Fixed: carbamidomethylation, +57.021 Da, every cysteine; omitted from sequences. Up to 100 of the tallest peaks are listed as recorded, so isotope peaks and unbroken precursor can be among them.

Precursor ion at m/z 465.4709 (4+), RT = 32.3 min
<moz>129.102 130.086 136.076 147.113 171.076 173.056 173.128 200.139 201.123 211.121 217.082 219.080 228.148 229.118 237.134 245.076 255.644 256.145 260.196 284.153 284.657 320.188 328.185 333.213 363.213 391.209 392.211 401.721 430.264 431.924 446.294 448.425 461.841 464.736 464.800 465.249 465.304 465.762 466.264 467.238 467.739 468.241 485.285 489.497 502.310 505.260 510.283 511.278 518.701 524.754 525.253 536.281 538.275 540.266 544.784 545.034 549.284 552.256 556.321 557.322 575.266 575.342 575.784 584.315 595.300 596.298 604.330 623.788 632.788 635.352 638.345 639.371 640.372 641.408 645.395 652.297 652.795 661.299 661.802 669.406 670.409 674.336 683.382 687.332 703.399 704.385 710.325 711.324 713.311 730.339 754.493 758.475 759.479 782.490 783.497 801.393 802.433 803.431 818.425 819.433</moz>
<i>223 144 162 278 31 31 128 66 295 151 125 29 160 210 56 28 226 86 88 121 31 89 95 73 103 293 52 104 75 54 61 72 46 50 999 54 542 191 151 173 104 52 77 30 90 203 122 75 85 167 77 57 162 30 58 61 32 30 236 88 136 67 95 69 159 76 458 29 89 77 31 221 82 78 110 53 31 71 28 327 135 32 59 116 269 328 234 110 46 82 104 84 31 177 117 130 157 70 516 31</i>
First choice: ARYFGDTDMYHRAQK (0.99)
Modified residues: none
Theoretical neutral mass: 1857.8581 Da
Backbone bonds with an ion: 11 of 14
Neutral mass: 1857.854 Da
Residues the ladder does not order: A1-R2, R12-Q14
Peak labels: 129.102 (y1-H2O); 130.086 (y1-NH3); 136.076 (Imm-Y); 147.113 (y1); 211.121 (b2-NH3); 228.148 (b2); 320.188 (y5^2+); 363.213 (a3); 391.209 (b3); 392.211 (b3 M+1); 401.721 (y6^2+); 467.238 (y7^2+); 467.739 (y7^2+ M+1); 468.241 (y7^2+ M+2); 485.285 (y4-NH3); 502.310 (y4); 510.283 (a4); 524.754 (y8^2+); 525.253 (y8^2+ M+1); 538.275 (b4); 595.300 (b5); 623.788 (y10-H2O^2+); 632.788 (y10^2+); 639.371 (y5); 640.372 (y5 M+1); 652.297 (y11-H2O^2+); 652.795 (y11-H2O^2+ M+1); 661.299 (y11^2+); 661.802 (y11^2+ M+1); 710.325 (b6); 711.324 (b6 M+1); 802.433 (y6); 803.431 (y6 M+1)
Likely co-fragmented peptide: VHADLVISKPVSK (3+, m/z 464.95): 237.134 (b2); 333.213 (y3); 430.264 (y4); 536.281 (b5); 635.352 (b6); 645.395 (y6); 758.475 (y7)

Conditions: The sample originates from Homo sapiens. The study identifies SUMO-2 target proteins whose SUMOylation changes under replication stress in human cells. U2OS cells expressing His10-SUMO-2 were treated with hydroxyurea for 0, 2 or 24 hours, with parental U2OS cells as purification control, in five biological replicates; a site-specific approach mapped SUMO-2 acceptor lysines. Recorded for this sample: strain: U2OS; treatment: hydroxyurea; time: 2 h; extract: His10-SUMO-2 conjugate purification (denaturing). Enzyme: trypsin. Acquired with HCD fragmentation.